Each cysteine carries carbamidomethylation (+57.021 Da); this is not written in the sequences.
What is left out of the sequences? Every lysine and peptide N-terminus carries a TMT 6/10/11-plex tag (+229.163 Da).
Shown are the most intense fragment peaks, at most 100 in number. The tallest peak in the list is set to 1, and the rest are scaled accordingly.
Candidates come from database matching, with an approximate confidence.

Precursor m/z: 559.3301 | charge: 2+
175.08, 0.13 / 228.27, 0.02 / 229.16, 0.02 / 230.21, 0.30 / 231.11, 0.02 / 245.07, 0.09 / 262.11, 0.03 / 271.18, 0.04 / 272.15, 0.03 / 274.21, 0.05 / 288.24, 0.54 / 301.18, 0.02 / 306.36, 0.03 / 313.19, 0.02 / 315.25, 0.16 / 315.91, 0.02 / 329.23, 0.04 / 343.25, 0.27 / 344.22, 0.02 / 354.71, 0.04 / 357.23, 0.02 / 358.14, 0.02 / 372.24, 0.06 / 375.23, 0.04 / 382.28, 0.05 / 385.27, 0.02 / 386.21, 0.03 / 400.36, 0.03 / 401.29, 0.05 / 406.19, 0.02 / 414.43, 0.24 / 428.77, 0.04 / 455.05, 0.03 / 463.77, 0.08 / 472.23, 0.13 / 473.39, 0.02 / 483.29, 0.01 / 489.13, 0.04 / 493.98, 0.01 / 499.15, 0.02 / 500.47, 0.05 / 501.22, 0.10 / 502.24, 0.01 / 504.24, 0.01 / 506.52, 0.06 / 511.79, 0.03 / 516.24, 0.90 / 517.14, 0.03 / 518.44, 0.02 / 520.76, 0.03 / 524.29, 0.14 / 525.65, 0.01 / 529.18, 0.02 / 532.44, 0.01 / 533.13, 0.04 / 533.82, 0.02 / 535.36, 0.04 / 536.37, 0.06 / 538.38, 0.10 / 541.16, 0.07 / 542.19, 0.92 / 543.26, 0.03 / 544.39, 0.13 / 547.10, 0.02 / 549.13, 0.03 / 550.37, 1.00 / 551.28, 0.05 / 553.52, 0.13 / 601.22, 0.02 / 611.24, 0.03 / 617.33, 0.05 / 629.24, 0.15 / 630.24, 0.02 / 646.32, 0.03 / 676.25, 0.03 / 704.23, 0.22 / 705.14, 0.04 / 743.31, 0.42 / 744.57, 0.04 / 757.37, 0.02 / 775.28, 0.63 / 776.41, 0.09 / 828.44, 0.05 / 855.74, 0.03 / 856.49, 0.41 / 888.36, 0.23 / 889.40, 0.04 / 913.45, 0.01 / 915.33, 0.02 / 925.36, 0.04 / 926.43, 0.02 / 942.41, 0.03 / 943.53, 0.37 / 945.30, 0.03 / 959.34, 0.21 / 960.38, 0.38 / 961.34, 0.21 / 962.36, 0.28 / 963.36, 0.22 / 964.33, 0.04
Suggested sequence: LASQNISR
Probability correct: 99%
Close rivals: none
Modified residues: only the fixed ones
Molecular formula: C44[13C]4H85N14[15N]O15
Calculated mass: 1116.6454 Da
Precursor error: +0.2 ppm
Intensity explained: 42%
Cleavages seen: 7 of 7
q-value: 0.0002
Protein: Protein phosphatase 1 regulatory subunit 21 (Ppp1r21, Q3TDD9)
Protein positions: 719-726
Protein's organism: Mus musculus
Precursor neutral mass: 1116.646 Da
Order not fixed by the main ion series: none
Peak labels: y1 (175.08); y2-NH3 or y4(2+) (245.07); y2 (262.11); a1 (315.25); b1 (343.25); y3-NH3 (358.14); y3 (375.23); a2 (386.21); b2 (414.43); y4-NH3 (472.23); y4 (489.13); b3 (501.22); b3 13C (502.24); parent-H2O(2+) (550.37); b4-H2O (611.24); y5 (617.33); b4 (629.24); b4 13C (630.24); y6 (704.23); y6 13C (705.14); b5 (743.31); y7-H2O (757.37); y7 (775.28); y7 13C (776.41); b6 (856.49); b7 (943.53)

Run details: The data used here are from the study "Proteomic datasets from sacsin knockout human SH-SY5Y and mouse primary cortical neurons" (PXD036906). Biological source: Mus musculus. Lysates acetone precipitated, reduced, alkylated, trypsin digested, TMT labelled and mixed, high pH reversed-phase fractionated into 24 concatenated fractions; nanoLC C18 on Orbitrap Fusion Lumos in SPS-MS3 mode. For digestion, trypsin was used. Frag. method: CID. The fragment scans are low resolution (about ±0.5 m/z).